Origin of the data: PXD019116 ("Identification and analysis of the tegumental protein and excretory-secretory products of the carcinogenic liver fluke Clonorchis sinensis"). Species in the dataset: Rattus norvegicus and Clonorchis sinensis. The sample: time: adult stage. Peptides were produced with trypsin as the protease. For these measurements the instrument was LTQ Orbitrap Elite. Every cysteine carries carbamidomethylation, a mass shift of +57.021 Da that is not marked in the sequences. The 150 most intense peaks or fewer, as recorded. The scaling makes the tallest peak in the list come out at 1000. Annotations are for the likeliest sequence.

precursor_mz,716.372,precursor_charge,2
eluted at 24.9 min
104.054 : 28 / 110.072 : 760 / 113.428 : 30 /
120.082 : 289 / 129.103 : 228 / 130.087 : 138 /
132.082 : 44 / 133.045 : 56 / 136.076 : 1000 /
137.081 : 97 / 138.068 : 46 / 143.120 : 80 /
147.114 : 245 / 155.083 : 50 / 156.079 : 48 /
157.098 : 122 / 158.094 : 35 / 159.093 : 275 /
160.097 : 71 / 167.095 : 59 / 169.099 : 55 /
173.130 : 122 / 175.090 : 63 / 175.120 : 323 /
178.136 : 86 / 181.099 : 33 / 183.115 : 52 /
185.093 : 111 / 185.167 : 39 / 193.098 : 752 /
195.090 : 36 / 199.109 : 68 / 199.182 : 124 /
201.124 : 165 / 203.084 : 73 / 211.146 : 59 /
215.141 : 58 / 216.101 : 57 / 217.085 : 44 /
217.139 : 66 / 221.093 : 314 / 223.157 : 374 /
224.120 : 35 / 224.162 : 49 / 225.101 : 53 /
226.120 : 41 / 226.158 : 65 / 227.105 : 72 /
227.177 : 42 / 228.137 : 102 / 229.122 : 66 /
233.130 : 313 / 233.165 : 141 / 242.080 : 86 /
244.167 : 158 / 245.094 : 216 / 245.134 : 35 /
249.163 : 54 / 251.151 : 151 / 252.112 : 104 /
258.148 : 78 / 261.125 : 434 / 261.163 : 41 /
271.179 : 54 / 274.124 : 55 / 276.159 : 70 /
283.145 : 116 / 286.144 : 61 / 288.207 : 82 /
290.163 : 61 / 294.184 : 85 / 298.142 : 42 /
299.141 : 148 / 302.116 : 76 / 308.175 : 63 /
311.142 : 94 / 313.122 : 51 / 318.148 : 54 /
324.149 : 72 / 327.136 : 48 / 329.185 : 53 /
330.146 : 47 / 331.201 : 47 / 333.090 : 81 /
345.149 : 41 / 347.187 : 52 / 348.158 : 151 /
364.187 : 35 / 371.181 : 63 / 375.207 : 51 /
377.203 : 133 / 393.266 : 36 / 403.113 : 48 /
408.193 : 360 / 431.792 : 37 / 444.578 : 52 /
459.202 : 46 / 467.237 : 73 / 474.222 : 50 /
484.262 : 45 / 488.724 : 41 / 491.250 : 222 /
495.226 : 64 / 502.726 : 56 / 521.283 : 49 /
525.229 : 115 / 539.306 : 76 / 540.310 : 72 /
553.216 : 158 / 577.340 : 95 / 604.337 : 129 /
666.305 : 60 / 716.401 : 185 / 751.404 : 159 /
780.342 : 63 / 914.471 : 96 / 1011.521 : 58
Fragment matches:
m/z 147.11: y1+
m/z 276.16: y2+
m/z 377.20: y3+
m/z 491.25: y4+
m/z 604.34: y5+
m/z 751.40: y6+
m/z 914.47: y7+
m/z 1011.52: y8+
m/z 221.09: b2+
m/z 129.10: y1-H2O+
m/z 130.09: y1-NH3+
m/z 258.15: y2-H2O+
m/z 474.22: y4-NH3+
m/z 203.08: b2-H2O+
m/z 193.10: a2+
m/z 329.19: INT internal
m/z 330.15: SPY-H2O internal
m/z 348.16: SPY internal
m/z 364.19: YIS internal
m/z 375.21: FIN internal
m/z 408.19: PYF internal
m/z 495.23: SPYF internal
m/z 521.28: PYFI internal
m/z 120.08: immonium F
m/z 136.08: immonium Y
m/z 137.08: immonium Y 13C
Potential peptides: {"GYISPYFINTEK": "confident"}
Modified residues: none
Explained intensity: 36%
Cleavages seen: 9 of 11
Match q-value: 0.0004
Order taken from the database: G1-Y2, I3-S4